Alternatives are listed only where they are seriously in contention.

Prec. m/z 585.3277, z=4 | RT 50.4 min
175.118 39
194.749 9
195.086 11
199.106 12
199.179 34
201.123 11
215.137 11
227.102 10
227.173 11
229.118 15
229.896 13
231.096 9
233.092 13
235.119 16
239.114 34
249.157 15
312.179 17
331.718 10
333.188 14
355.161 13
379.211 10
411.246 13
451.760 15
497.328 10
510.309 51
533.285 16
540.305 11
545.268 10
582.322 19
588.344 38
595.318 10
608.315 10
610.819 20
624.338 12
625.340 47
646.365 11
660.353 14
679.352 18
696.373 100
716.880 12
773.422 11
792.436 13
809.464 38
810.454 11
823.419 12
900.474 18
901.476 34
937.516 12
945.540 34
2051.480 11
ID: THKPLLTEVVGPEQIADVVHR
How sure: 0.99
Mods: none; Elemental formula: C104H172N30O31; Monoisotopic mass: 2337.2805 Da; Precursor error: +0.5 ppm; Share of listed intensity explained: 65%; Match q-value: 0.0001; Organism: Toxoplasma gondii
What each peak is:
175.118 39 y1
194.749 9 n/a
195.086 11 n/a
199.106 12 int PE-28
199.179 34 int LL-28
201.123 11 int EV-28
215.137 11 int LT
227.102 10 int PE
227.173 11 int LL
229.118 15 int EV
229.896 13 n/a
231.096 9 int TE
233.092 13 n/a
235.119 16 n/a
239.114 34 b2
249.157 15 n/a
312.179 17 y2
331.718 10 n/a
333.188 14 n/a
355.161 13 int PEQ
379.211 10 n/a
411.246 13 y3
451.760 15 b8-18^2+
497.328 10 n/a
510.309 51 y4
533.285 16 n/a
540.305 11 n/a
545.268 10 n/a
582.322 19 y10^2+
588.344 38 b11^2+
595.318 10 n/a
608.315 10 y5-17
610.819 20 y11^2+
624.338 12 n/a
625.340 47 y5
646.365 11 n/a
660.353 14 y12^2+
679.352 18 y6-17
696.373 100 y6
716.880 12 n/a
773.422 11 n/a
792.436 13 y7-17
809.464 38 y7
810.454 11 n/a
823.419 12 n/a
900.474 18 n/a
901.476 34 n/a
937.516 12 y8
945.540 34 n/a
2051.480 11 n/a

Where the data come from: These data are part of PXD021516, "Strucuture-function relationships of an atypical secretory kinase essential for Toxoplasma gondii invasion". The specimen is from Toxoplasma gondii GT1. Digest: trypsin. Instrument | Q Exactive Plus.